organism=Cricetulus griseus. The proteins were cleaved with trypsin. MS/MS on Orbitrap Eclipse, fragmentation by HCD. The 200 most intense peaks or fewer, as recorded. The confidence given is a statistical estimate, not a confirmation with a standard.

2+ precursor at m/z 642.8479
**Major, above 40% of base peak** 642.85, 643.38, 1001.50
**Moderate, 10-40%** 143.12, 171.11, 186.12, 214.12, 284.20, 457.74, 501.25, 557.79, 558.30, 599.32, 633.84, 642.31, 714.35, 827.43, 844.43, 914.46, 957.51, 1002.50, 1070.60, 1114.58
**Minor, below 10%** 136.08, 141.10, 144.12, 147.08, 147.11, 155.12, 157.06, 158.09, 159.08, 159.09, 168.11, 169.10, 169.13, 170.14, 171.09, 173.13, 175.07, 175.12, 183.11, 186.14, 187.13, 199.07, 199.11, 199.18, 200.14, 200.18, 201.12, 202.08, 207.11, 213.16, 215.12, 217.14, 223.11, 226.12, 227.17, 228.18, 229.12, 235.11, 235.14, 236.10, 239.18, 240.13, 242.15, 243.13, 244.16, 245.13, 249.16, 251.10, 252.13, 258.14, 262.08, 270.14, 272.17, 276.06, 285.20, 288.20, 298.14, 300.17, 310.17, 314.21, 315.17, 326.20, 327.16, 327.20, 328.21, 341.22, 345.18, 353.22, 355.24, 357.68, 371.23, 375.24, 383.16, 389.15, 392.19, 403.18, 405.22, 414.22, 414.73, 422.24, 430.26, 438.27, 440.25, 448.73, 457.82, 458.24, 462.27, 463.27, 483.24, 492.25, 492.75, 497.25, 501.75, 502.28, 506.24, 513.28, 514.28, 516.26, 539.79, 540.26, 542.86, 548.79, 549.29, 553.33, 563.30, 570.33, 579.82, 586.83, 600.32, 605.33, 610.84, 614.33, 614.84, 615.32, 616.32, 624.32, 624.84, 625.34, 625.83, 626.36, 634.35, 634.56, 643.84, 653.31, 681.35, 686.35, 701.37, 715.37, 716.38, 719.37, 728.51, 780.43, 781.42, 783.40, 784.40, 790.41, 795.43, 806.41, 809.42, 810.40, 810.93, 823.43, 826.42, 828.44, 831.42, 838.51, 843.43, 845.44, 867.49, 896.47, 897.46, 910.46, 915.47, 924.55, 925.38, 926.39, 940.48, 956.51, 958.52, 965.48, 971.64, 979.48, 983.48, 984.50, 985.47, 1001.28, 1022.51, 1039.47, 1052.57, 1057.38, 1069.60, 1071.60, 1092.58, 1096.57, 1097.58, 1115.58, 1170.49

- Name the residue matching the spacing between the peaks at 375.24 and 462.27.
  Taking the difference yields 87.03, in agreement with serine (S), residue mass 87.03.

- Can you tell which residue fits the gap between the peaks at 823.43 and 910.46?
  They sit 87.03 apart, and that matches serine (S) (residue mass 87.03).

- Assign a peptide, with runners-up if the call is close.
  GLLSSLDHSSIR
Posterior probability: 99%

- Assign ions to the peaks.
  {"175.12": "y(1)", "288.20": "y(2)", "375.24": "y(3)", "462.27": "y(4)", "599.32": "y(5)", "714.35": "y(6)", "357.68": "y(6)^2+", "827.43": "y(7)", "414.22": "y(7)^2+", "914.46": "y(8)", "457.74": "y(8)^2+", "1001.50": "y(9)", "501.25": "y(9)^2+", "1114.58": "y(10)", "557.79": "y(10)^2+", "614.33": "y(11)^2+", "171.11": "b(2)", "284.20": "b(3)", "371.23": "b(4)", "823.43": "b(8)", "910.46": "b(9)", "158.09": "y(1)-NH3", "809.42": "y(7)-H2O", "810.40": "y(7)-NH3", "405.22": "y(7)-H2O^2+", "448.73": "y(8)-H2O^2+", "983.48": "y(9)-H2O", "492.25": "y(9)-H2O^2+", "1096.57": "y(10)-H2O", "548.79": "y(10)-H2O^2+", "605.33": "y(11)-H2O^2+", "353.22": "b(4)-H2O", "440.25": "b(5)-H2O", "553.33": "b(6)-H2O", "979.48": "b(10)-H2O", "143.12": "a(2)", "795.43": "a(8)", "633.84": "precursor-H2O^2+", "642.85": "precursor^2+", "147.08": "SS-CO internal", "157.06": "SS-H2O internal", "173.13": "LS-CO internal", "175.07": "SS internal", "183.11": "LS-H2O internal", "199.18": "LL-CO internal", "201.12": "LS internal", "227.17": "LL internal", "229.12": "LD internal", "314.21": "LLS internal", "403.18": "SSLD internal", "144.12": "a(2) isotope", "200.18": "LL-CO internal isotope", "285.20": "b(3) isotope", "414.73": "y(7)^2+ isotope", "463.27": "y(4) isotope", "492.75": "y(9)-H2O^2+ isotope", "501.75": "y(9)^2+ isotope", "549.29": "y(10)-H2O^2+ isotope", "558.30": "y(10)^2+ isotope", "600.32": "y(5) isotope", "614.84": "y(11)^2+ isotope", "634.35": "precursor-H2O^2+ isotope", "828.44": "y(7) isotope", "915.47": "y(8) isotope", "1002.50": "y(9) isotope", "1097.58": "y(10)-H2O isotope", "1115.58": "y(10) isotope"}
Likely also present: NVLIEVNPQTR, 2+, precursor 641.86. Ions: b(2) 214.12, b(3) 327.20, y(5) 615.32, y(7) 843.43, y(8) 956.51, y(9) 1069.60